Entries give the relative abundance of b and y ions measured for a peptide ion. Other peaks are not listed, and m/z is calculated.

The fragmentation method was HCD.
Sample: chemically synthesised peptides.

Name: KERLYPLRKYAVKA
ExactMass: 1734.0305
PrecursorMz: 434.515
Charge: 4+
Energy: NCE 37
mz: [218.1499,264.1686,395.5803,414.2459,506.6365,523.3295,527.3300,528.8193,536.3191,592.8668,674.3984,679.4138,709.9170,759.4512]
intensity: [100,10,17,17,18,28,38,30,16,32,35,24,52,28]
assignment: ["y2","b4^2","b9^3","b3","b12^3","y9^2","b4","b8^2","y13^3","b9^2","b10^2","y6","b11^2","b12^2"]

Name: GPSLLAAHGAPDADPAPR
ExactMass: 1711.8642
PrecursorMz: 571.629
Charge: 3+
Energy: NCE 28
mz: [155.0815,175.1190,220.6344,242.1135,272.1717,278.1479,343.2088,355.1976,374.2110,402.7218,419.7063,438.2403,440.2616,455.2249,468.2816,486.7667,539.3188,544.2802,552.2651,579.7988,587.7836,610.3559,623.3022,626.3256,637.3122,679.8442,736.3862,741.3526,779.9023,838.4053,875.4734,909.4424,966.4639,1103.5228,1273.6172]
intensity: [16,2,12,17,3,2,2,6,1,2,30,4,100,1,3,3,1,4,12,2,6,1,23,9,4,42,17,6,43,23,19,3,7,2,2]
assignment: ["b2","y1","y4^2","b3","y2","y5^2","y3","b4","b8^2","b9^2","y8^2","b10^2","y4","y9^2","b5","b11^2","b6","b12^2","y11^2","b13^2","y12^2","b7","y13^2","y6","b14^2","y14^2","y15^2","y7","y16^2","y8","b10","y9","y10","y11","b14"]

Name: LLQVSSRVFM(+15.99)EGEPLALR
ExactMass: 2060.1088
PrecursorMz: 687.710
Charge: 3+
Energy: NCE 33
mz: [175.1190,227.1754,285.1921,288.2030,355.2340,359.2401,454.3024,472.3242,516.2631,569.3770,639.3315,698.4196,717.3821,755.4410,760.8981,795.4033,804.4141,853.9484,884.4836,887.4638,917.9777,974.5197,1031.5190,1277.6559]
intensity: [25,35,17,3,35,7,4,6,3,73,3,7,5,21,29,7,100,92,12,10,94,10,5,5]
assignment: ["y1","b2","y5^2","y2","b3","y3","b4","y4","y9^2","y5","y11^2","y6","y12^2","y7","y13^2","b14^2","y14^2","y15^2","y8","b16^2","y16^2","y17^2","y9","y11"]

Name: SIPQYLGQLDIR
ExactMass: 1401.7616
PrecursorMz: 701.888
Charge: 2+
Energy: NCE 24
mz: [175.1190,201.1234,288.2030,298.1761,403.2299,426.2347,516.3140,553.3036,589.2980,601.8300,644.3726,658.3721,701.3940,702.3821,759.4036,814.4781,887.4622,977.5414,1000.5462,1105.6000,1115.5731,1202.6528]
intensity: [1,2,5,1,1,1,1,1,1,100,1,1,6,2,1,3,1,6,1,1,1,5]
assignment: ["y1","b2","y2","b3","y3","b4","y4","y9^2","b5","y10^2","y5","y11^2","y6","b6","b7","y7","b8","y8","b9","y9","b10","y10"]

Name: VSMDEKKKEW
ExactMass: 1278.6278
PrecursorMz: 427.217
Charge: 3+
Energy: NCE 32
mz: [187.1077,205.0972,359.7159,424.2372,462.2347,481.7507,547.2710,590.3297,590.7870,718.4246,847.4672,962.4942]
intensity: [19,24,5,26,18,30,39,25,100,16,15,28]
assignment: ["b2","y1","y5^2","y6^2","y3","y7^2","y8^2","y4","y9^2","y5","y6","y7"]

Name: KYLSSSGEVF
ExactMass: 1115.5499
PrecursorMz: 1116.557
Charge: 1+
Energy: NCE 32
mz: [292.1656,405.2496,492.2816,579.3137,666.3457,723.3672,825.3989,852.4098,951.4782]
intensity: [10,25,27,14,21,20,8,100,89]
assignment: ["b2","b3","b4","b5","b6","b7","y8","b8","b9"]

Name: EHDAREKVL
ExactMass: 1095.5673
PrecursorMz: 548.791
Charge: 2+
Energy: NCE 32
mz: [132.1019,267.1088,433.7094,483.2436,484.2696,715.4461,830.4730,866.4115]
intensity: [17,54,50,100,74,29,100,26]
assignment: ["y1","b2","b7^2","b8^2","y8^2","y6","y7","b7"]